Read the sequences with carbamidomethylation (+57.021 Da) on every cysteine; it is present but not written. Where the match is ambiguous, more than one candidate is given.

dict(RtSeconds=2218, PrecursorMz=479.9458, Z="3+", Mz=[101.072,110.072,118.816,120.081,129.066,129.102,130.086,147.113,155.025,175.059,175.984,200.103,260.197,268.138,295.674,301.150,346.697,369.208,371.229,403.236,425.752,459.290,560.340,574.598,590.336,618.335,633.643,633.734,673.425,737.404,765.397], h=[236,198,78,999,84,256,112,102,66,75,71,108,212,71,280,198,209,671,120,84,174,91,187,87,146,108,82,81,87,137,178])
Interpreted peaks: imm(Q) (101.072), imm(F) (120.081), y1-H2O+ (129.102), y1-NH3+ (130.086), y1+ (147.113), y2+ (260.197), int TAQ (301.150), y3-NH3+ (371.229), y4+ (459.290), y5+ (560.340), a5+ (590.336), b5+ (618.335), y6+ (673.425), a6+ (737.404), b6+ (765.397)
First choice: RKEGFFLTAQLK
Confidence: 99%
Modifications: none | Formula: C67H108N18O17 | Theoretical neutral mass: 1436.8140 Da | Matched intensity: 57% | Protein match: Thrombospondin-2 (Thbs2, D4A2G6) | Protein positions: 80-91 | Order not shown by the fragments: R1-F5, A9-Q10

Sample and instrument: Sample: Rattus rattus. Sample details: material: limb bone; extract: acid-insoluble guanidine hydrochloride extract. Protein cleavage by trypsin. MS/MS acquired on Q Exactive HF.